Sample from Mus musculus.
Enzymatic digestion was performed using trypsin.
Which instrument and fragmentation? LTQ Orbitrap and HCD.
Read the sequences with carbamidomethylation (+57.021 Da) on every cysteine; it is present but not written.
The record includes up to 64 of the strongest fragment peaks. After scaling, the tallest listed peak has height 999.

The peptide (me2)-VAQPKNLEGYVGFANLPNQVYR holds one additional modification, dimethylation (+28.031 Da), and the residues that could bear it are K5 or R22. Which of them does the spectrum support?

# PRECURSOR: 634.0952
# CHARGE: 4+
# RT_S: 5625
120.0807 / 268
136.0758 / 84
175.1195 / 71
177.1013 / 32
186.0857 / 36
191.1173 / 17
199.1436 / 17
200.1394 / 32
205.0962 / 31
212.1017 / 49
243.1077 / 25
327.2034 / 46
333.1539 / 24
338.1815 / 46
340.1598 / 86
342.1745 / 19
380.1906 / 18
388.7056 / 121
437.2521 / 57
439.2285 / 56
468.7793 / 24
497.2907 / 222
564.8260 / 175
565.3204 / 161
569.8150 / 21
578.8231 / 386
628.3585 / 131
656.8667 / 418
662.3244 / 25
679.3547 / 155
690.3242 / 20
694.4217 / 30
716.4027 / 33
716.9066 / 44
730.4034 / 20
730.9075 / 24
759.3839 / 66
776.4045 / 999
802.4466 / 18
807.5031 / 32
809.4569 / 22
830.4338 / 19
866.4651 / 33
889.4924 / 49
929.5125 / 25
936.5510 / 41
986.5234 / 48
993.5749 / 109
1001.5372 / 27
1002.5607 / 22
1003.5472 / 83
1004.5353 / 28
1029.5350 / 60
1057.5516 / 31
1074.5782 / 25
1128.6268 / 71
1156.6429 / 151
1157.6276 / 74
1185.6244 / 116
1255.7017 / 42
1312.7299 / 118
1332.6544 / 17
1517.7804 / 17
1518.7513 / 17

The signal assigned to b9++ at 497.2907, b10++ at 578.8231 and b12++ at 656.8667 is compatible with K5 and not with R22. Assigned site K5: (me2)-VAQPK(me2)NLEGYVGFANLPNQVYR.

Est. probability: 90%
Annotated peaks: 120.0807 (imm. F), 136.0758 (imm. Y), 175.1195 (y1+), 177.1013 (int(GF-CO)), 186.0857 (int(AN)), 199.1436 (b2+), 205.0962 (int(GF)), 212.1017 (int(PN)), 243.1077 (int(NQ)), 327.2034 (b3+), 333.1539 (int(FAN)), 338.1815 (y2+), 340.1598 (int(PNQ)), 380.1906 (y6-NH3++), 388.7056 (y6++), 437.2521 (y3+), 439.2285 (int(NLPN)), 468.7793 (b8++), 497.2907 (b9++), 569.8150 (b10-H2O++), 578.8231 (b10++), 628.3585 (b11++), 656.8667 (b12++), 662.3244 (y5-NH3+), 679.3547 (y5+), 694.4217 (b6+), 730.4034 (b13++), 730.9075 (b13++ isotope), 759.3839 (y6-NH3+), 776.4045 (y6+), 807.5031 (b7+), 889.4924 (y7+), 936.5510 (b8+), 993.5749 (b9+), 1003.5472 (y8+), 1057.5516 (y9-NH3+), 1074.5782 (y9+), 1156.6429 (b10+), 1255.7017 (b11+), 1312.7299 (b12+)